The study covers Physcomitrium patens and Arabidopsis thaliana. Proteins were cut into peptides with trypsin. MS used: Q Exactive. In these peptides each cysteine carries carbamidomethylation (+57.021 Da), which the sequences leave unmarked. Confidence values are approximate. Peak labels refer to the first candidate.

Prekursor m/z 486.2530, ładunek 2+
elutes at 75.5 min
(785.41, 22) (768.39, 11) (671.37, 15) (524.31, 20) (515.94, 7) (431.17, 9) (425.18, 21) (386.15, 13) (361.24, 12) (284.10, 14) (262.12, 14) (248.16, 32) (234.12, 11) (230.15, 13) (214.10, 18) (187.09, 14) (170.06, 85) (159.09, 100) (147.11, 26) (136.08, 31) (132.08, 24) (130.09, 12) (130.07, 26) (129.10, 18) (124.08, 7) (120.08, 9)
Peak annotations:
* 147.11 = y1
* 248.16 = y2
* 361.24 = y3
* 524.31 = y4
* 671.37 = y5
* 785.41 = y6
* 129.10 = y1-H2O
* 130.09 = y1-NH3
* 230.15 = y2-H2O
* 768.39 = y6-NH3
* 284.10 = b2-NH3
* 431.17 = b3-NH3
* 234.12 = int NF-CO
* 262.12 = int NF
* 425.18 = int NFY
* 120.08 = imm F
* 136.08 = imm Y
* 159.09 = imm W
Call: WNFYLTK
Confidence in the match: secure
Formula: C49H66N10O11; Backbone bonds with an ion: 6 of 6; Neutral mass: 970.491 Da; Order not shown by the fragments: none